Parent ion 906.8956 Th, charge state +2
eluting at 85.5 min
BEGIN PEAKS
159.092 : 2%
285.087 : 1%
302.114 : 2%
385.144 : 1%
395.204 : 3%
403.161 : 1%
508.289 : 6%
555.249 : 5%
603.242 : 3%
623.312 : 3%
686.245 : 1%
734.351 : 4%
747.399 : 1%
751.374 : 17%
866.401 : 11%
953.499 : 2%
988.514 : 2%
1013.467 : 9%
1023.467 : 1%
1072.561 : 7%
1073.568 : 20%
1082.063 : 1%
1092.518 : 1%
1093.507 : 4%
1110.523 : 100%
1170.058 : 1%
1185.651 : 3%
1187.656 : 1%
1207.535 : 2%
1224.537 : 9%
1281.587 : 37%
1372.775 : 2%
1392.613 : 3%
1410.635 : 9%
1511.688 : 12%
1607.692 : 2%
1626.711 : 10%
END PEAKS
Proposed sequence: WDTEGNPFDQDIYGR (confident)
Elemental formula: C80H109N21O28
Calculated mass: 1811.7751 Da
Mass error: +0.9 ppm
Matched intensity: 79%
Protein match: Serpin H1 (Serpinh1, P19324)
Organism: Mus musculus
Measured neutral mass: 1811.777 Da
Order not fixed by the main ion series: G5-N6, Y13-R15
Annotation:
BEGIN PEAKS
159.092 : 2% [imm W]
285.087 : 1% [?]
302.114 : 2% [b2]
385.144 : 1% [?]
395.204 : 3% [y3]
403.161 : 1% [b3]
508.289 : 6% [y4]
555.249 : 5% [?]
603.242 : 3% [int PFDQD]
623.312 : 3% [y5]
686.245 : 1% [b6-NH3]
734.351 : 4% [y6-NH3]
747.399 : 1% [?]
751.374 : 17% [y6]
866.401 : 11% [y7]
953.499 : 2% [?]
988.514 : 2% [?]
1013.467 : 9% [y8]
1023.467 : 1% [?]
1072.561 : 7% [?]
1073.568 : 20% [?]
1082.063 : 1% [?]
1092.518 : 1% [y9-H2O]
1093.507 : 4% [?]
1110.523 : 100% [y9]
1170.058 : 1% [?]
1185.651 : 3% [?]
1187.656 : 1% [?]
1207.535 : 2% [y10-NH3]
1224.537 : 9% [?]
1281.587 : 37% [y11]
1372.775 : 2% [?]
1392.613 : 3% [y12-H2O]
1410.635 : 9% [y12]
1511.688 : 12% [y13]
1607.692 : 2% [?]
1626.711 : 10% [y14]
END PEAKS

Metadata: Sample from Mus musculus. This study follows the proteome of the mouse mandible (dentary) through post-mortem time to see which cellular pathways persist or change after death. Dentaries from adult male mice kept at 21 °C after death were collected at 1, 3, 6, 24, 96, 168 and 720 h post-mortem, with three or four dentaries per time point, and compared by label-free spectral counting. Recorded for this sample: strain: CBB6F1; material: mandible (dentary); genotype: wild type; treatment: post-mortem at 21 °C; time: 24 h post-mortem. Digestion of the proteins employed trypsin. Data acquired on Q Exactive.